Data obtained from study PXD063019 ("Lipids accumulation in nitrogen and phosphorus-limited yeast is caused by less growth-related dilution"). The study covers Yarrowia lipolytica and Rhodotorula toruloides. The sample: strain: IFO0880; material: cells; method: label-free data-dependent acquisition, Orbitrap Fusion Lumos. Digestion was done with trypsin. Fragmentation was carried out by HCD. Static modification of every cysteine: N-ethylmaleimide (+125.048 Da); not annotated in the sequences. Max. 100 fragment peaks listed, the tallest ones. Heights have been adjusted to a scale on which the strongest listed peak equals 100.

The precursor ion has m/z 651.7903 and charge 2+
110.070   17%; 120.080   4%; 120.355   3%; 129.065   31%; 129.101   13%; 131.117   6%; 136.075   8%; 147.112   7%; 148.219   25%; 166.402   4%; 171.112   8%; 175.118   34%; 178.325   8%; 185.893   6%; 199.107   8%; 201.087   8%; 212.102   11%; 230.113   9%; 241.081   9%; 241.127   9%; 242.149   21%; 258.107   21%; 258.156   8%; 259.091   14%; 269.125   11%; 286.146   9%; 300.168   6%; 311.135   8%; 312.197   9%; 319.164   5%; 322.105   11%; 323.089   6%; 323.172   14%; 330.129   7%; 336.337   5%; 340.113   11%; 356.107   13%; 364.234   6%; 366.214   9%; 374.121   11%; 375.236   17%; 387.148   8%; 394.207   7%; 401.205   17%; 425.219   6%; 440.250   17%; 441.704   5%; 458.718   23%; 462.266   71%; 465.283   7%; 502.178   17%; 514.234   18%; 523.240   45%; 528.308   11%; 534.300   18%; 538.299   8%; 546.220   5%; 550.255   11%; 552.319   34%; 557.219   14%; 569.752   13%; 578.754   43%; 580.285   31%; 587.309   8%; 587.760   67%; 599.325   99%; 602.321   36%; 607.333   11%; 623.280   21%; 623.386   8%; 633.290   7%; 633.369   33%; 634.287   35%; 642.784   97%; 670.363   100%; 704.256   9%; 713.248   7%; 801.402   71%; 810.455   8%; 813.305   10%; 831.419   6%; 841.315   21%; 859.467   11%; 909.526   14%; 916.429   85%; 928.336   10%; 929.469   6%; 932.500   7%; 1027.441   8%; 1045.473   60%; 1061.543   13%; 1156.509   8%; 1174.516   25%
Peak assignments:
y1: 175.118
y3: 375.236
y4: 462.266
y5: 599.325
y6: 670.363
y7: 801.402
y7^2+: 401.205
y8: 916.429
y8^2+: 458.718
y9: 1045.473
y9^2+: 523.240
y10: 1174.516
y10^2+: 587.760
y11^2+: 623.280
b2: 129.065
b3: 258.107
b4: 387.148
b5: 502.178
b7: 704.256
b8: 841.315
y9-H2O^2+: 514.234
y10-H2O: 1156.509
y10-H2O^2+: 578.754
a3: 230.113
parent-H2O^2+: 642.784
int AE: 201.087
int EE-H2O: 241.081
int EE: 259.091
int AEE: 330.129
int EED-H2O: 356.107
int EED: 374.121
imm H: 110.070
Possible identities: {"GAEEDMAHSSIR": "99%"}
Monoisotopic mass: 1301.5670 Da; Explained intensity: 61%; Backbone bonds with an ion: 10 of 11; Precursor neutral mass: 1301.566 Da